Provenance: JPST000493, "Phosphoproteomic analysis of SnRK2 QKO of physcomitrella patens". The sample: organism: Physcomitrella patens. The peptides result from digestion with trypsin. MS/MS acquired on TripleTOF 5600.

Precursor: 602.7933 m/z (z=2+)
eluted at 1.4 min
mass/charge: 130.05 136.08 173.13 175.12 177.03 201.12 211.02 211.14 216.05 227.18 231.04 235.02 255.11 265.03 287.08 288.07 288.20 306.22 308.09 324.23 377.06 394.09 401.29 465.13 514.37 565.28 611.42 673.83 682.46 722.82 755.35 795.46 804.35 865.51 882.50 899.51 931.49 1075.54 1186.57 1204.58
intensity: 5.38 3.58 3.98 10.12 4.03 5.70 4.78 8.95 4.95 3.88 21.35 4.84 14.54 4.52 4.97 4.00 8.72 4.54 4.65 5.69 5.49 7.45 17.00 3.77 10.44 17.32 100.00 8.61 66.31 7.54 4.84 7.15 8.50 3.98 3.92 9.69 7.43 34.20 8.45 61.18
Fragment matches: 175.12 (y1 +R), 288.20 (y2 +L), 401.29 (y3 +I), 514.37 (y4 +I), 611.42 (y5 +P), 306.22 (y5++), 682.46 (y6 +A), 1204.58 (precursor), 211.14 (PI internal), 324.23 (PII internal)
Assignment: NC[+305.0682]APIILR - 90%
PTMs: glutathionylation on C2
Calculated mass: 1203.5740 Da
Precursor mass error: -1.6 ppm
Intensity explained: 56%
Backbone bonds with an ion: 6 of 7